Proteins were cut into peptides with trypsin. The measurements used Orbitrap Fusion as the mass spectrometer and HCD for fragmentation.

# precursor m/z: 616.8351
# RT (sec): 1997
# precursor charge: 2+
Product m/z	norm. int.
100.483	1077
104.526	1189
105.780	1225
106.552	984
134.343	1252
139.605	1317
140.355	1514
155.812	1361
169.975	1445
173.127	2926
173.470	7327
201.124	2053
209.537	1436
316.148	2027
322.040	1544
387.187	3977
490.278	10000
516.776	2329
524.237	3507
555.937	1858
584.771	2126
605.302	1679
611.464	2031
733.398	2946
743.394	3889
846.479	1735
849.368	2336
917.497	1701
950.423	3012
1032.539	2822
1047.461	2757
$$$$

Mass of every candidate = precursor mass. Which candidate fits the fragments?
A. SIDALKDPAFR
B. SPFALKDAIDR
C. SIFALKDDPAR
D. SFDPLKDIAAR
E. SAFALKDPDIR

SIDALKDPAFR, choice A. Matched fragment ions of the b and y series: 10 for A, 0 for B, 3 for C, 0 for D and 2 for E.

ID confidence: confident, 99%
Fragment ions: {"y4+": 490.28, "b4+": 387.19, "b7+": 743.39, "y6+": 733.40, "a2+": 173.13, "y9+": 1032.54, "y9++": 516.78, "b2+": 201.12, "b3+": 316.15, "y7+": 846.48, "y5+": 605.30}